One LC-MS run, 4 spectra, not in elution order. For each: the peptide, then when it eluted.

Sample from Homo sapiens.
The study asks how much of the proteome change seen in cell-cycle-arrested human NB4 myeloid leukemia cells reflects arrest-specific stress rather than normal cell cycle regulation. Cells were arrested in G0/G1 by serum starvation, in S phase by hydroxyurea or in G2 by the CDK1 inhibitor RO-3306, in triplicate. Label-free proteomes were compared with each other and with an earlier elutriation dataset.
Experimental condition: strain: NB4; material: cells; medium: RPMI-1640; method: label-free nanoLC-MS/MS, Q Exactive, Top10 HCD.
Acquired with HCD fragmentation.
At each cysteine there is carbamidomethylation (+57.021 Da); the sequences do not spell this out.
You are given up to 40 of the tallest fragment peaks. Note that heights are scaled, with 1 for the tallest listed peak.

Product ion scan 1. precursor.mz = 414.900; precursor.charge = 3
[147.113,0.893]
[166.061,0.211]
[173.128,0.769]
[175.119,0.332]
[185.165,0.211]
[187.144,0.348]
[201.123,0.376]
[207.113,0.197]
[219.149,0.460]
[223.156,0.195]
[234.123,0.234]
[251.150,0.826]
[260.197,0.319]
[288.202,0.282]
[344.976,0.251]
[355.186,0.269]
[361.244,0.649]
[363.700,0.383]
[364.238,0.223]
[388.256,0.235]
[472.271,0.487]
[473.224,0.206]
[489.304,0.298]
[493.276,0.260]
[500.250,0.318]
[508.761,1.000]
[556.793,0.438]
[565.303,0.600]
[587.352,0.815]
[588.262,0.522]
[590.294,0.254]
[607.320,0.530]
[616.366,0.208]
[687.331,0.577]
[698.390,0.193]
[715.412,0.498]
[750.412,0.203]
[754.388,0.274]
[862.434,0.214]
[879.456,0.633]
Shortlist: {"ILHENFQTLK": "99%"}
Matched peaks: [(147.113, "y1"), (223.156, "internal LH-CO"), (251.150, "internal LH"), (260.197, "y2"), (361.244, "y3"), (489.304, "y4"), (493.276, "b4"), (500.250, "y8-NH3^2"), (508.761, "y8^2"), (556.793, "y9-NH3^2"), (565.303, "y9^2"), (590.294, "b5-NH3"), (607.320, "b5"), (750.412, "y6"), (754.388, "b6"), (862.434, "y7-NH3"), (879.456, "y7")]
RT (min): 49.1

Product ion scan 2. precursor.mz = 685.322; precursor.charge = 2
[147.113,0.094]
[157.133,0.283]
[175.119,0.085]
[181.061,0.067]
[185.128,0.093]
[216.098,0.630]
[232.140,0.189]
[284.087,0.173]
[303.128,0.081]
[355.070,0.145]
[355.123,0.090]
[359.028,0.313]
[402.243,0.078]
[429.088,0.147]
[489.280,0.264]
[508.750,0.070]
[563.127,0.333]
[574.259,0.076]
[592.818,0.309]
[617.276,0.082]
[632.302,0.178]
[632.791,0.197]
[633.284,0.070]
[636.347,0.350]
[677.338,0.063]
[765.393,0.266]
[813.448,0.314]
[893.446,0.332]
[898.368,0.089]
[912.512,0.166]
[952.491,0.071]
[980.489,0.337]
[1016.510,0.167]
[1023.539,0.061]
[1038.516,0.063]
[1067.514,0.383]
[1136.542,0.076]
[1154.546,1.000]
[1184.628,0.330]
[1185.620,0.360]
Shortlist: {"SQSSSQQ[Deamidated]FSGIGR": "95%"}
Matched peaks: [(175.119, "y1"), (216.098, "b2"), (232.140, "y2"), (303.128, "b3"), (402.243, "y4"), (489.280, "y5"), (632.791, "y12-H2O^2"), (633.284, "y12-NH3^2"), (636.347, "y6"), (765.393, "y7"), (893.446, "y8"), (980.489, "y9"), (1067.514, "y10"), (1136.542, "y11-H2O"), (1154.546, "y11")]
RT (min): 46.5

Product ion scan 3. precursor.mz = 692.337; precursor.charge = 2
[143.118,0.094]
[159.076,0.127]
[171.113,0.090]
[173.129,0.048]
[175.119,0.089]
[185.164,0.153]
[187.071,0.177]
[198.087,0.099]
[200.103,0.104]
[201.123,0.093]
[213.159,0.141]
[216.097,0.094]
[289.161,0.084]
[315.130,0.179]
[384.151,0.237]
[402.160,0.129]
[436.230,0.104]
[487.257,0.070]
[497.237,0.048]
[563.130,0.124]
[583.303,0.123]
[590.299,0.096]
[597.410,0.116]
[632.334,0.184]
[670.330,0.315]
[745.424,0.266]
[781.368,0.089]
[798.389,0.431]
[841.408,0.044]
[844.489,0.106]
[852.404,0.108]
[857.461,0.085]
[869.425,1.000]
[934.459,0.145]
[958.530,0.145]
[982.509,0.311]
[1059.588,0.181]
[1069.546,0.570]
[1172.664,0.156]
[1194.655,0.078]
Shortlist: {"DAQSLAQSFFNR": "99%"}
Matched peaks: [(159.076, "a2"), (173.129, "internal SL-CO"), (175.119, "y1"), (187.071, "b2"), (198.087, "internal QS-H2O"), (200.103, "internal AQ"), (201.123, "internal SL"), (216.097, "internal QS"), (289.161, "y2"), (315.130, "b3"), (384.151, "b4-H2O"), (402.160, "b4"), (436.230, "y3"), (497.237, "b5-H2O"), (583.303, "y4"), (590.299, "y10-H2O^2"), (670.330, "y5"), (781.368, "y6-NH3"), (798.389, "y6"), (852.404, "y7-NH3"), (869.425, "y7"), (982.509, "y8"), (1069.546, "y9")]
RT (min): 84.8

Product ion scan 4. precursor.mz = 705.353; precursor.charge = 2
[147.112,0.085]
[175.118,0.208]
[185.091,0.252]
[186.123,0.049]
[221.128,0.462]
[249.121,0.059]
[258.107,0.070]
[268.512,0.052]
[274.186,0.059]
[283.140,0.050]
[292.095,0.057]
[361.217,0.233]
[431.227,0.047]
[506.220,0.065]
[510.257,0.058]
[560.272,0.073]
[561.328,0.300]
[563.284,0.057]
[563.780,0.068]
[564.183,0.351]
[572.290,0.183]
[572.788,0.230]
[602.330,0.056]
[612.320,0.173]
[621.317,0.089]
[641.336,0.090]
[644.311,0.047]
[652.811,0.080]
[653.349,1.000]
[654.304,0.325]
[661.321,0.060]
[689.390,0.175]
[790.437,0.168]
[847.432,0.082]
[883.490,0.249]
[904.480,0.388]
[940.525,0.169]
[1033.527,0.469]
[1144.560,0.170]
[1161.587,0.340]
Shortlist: {"TFQENTQSISVR": "99%"}
Matched peaks: [(175.118, "y1"), (221.128, "a2"), (249.121, "b2"), (258.107, "internal QE"), (274.186, "y2"), (361.217, "y3"), (506.220, "b4"), (561.328, "y5"), (572.290, "y10-H2O^2"), (572.788, "y10-H2O^2+i"), (689.390, "y6"), (790.437, "y7"), (904.480, "y8"), (1033.527, "y9"), (1144.560, "y10-NH3"), (1161.587, "y10")]
RT (min): 50.3